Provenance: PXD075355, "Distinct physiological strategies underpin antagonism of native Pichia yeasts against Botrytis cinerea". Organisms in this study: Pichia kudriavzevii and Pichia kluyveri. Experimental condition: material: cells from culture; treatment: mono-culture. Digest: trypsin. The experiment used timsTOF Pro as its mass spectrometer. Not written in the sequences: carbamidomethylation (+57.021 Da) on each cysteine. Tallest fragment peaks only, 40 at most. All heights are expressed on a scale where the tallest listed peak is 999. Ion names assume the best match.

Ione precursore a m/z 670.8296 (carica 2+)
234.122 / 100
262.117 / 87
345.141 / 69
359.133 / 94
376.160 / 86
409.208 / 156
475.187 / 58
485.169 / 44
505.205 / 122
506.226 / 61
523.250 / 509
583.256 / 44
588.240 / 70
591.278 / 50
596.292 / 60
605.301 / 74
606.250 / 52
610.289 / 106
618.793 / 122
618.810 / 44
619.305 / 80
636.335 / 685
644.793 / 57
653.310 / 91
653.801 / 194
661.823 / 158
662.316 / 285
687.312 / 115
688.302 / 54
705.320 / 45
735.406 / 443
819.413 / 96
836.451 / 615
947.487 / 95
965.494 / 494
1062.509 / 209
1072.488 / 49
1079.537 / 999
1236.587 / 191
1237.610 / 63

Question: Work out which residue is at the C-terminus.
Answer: Residue: lysine (K).

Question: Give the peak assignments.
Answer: a_2 at 234.12, b_2 at 262.12, internal NET at 345.14, b_3-NH3 at 359.13, b_3 at 376.16, y_3 at 409.21, b_4 at 505.21, y_4-NH3 at 506.23, y_4 at 523.25, b_5-H2O at 588.24, y_10-NH3^2 at 605.30, b_5 at 606.25, y_5-NH3 at 619.31, y_5 at 636.34, precursor-H2O^2 at 661.82, precursor-NH3^2 at 662.32, b_6-H2O at 687.31, b_6-NH3 at 688.30, b_6 at 705.32, y_6 at 735.41, y_7-NH3 at 819.41, y_7 at 836.45, y_8-H2O at 947.49, y_8 at 965.49

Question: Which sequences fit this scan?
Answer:
- NFNETVINFDK: 99%

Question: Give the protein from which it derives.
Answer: Flocculation protein FLO10 (BOH78_1207, A0A1V2LS79, Pichia kudriavzevii), residues 212 to 222; the same sequence is also encoded elsewhere (other genes: 3).

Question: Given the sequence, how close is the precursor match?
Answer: Theoretical m/z 670.8277; mass error +2.8 ppm.